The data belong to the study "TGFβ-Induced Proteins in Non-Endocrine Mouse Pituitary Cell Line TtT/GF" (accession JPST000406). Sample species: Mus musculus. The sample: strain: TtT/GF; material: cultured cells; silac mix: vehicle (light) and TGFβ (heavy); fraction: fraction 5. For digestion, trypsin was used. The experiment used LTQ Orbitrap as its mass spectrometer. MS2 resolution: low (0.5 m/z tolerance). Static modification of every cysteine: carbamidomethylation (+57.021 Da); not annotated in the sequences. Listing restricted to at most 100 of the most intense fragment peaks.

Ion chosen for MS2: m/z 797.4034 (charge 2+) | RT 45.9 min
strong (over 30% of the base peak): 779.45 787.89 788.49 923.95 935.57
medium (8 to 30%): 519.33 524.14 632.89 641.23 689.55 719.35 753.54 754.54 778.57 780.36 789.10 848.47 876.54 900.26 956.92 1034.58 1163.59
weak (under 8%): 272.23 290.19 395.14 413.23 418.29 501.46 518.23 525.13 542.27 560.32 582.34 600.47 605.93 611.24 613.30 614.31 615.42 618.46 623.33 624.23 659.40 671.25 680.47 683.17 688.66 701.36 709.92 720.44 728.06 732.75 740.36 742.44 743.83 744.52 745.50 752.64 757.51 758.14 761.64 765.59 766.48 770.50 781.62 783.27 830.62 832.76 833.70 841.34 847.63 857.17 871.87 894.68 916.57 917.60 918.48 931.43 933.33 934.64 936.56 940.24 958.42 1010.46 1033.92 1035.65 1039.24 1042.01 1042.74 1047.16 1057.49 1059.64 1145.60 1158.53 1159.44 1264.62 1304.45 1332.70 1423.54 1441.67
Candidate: ESLTEVSETVTQHK(+6.02) (99%)
Mods: a heavy SILAC label on K14; Chemical formula: C60[13C]6H110N18O27; Calculated monoisotopic mass: 1592.7989 Da; Mass error: -4.2 ppm; Share of listed intensity explained: 43%; Bonds covered: 12 of 13; Organism: Mus musculus; Residues whose order the peaks leave open: E1-S2
Marked peaks:
272.23	y2-H2O
290.19	y2
413.23	b4-H2O
418.29	y3
519.33	y4
542.27	b5-H2O
560.32	b5
618.46	y5
632.89	y11++
641.23	b6-H2O
659.40	b6
689.55	y12++
719.35	y6
720.44	y6 13C
788.49	parent-H2O++
848.47	y7
935.57	y8
936.56	y8 13C
958.42	b9-H2O
1034.58	y9
1035.65	y9 13C
1057.49	b10-H2O
1145.60	y10-H2O
1158.53	b11-H2O
1159.44	b11-H2O 13C
1163.59	y10
1264.62	y11
1441.67	b13